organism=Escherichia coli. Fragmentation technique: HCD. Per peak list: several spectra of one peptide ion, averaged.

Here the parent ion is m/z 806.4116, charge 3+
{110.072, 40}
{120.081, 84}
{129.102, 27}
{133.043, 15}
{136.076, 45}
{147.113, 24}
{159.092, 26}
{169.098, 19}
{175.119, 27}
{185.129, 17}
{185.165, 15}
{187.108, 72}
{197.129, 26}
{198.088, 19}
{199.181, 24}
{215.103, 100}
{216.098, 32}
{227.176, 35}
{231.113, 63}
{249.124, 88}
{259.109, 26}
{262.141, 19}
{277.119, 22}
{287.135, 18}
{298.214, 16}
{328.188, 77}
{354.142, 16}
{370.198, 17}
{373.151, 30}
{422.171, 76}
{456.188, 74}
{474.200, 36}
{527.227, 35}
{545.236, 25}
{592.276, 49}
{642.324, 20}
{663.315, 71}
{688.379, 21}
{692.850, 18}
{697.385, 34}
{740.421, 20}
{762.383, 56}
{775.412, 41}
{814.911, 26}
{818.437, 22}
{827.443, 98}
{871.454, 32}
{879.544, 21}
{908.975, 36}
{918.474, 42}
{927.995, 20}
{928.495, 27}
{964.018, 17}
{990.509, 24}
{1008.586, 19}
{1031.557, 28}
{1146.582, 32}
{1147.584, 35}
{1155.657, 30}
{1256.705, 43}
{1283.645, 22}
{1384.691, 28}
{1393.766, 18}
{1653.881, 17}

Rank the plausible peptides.
#1 EFNTAIIMITHDLGVVAGIC[+57.0215]DK (confidence 99%)

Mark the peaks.
ion	m/z
a2	249.12
immonium F	120.08
y3	422.17
y6	663.32
y7	762.38
y5	592.28
y9	918.47
immonium H	110.07
b4-H2O	474.20
y11 13C	1147.58
internal-II	227.18
y11	1146.58
internal-NT	216.10
y16^2+	871.45
b3-H2O	373.15
y10	1031.56
y13	1384.69
y1-H2O	129.10
y17^2+ 13C	928.50
b2-H2O	259.11
y15^2+	814.91
b5-H2O	545.24
y1	147.11
internal-II-CO	199.18
b2	277.12
y12	1283.65
y12^2+	642.32
y17^2+	928.00
internal-NT-H2O	198.09
y2	262.14
y13^2+	692.85
internal-NTA	287.14
internal-AI	185.13
internal-THD	354.14
internal-AII	298.21
immonium C(cam)	133.04

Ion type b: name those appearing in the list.
b2.

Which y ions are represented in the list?
y1, y2, y3, y5, y6, y7, y9, y10, y11, y12, y13, y15, y16 and y17.